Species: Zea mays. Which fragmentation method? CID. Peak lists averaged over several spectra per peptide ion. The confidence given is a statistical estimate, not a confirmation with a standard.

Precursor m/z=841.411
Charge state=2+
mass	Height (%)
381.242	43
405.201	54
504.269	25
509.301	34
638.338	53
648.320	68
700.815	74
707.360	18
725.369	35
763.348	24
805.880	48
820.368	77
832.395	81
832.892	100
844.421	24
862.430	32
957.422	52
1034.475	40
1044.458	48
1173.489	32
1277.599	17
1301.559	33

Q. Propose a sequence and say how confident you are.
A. APIVQESHGDSGVGSNK 99%

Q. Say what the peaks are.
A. 832.892 [precursor-NH3++], 832.395 [precursor-H2O++], 820.368 [y9+], 700.815 [y14++], 648.320 [y7+], 405.201 [y4+], 638.338 [b6+], 957.422 [y10+], 1044.458 [y11+], 805.880 [y16++], 381.242 [b4+], 1034.475 [b10+], 725.369 [b7+], 509.301 [b5+], 1301.559 [y13+], 1173.489 [y12+], 862.430 [b8+], 504.269 [y5+], 763.348 [y8+], 844.421 [b8-H2O+], 707.360 [b7-H2O+], 1277.599 [b13+]

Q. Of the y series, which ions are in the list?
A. y4, y5, y7, y8, y9, y10, y11, y12, y13, y14 and y16.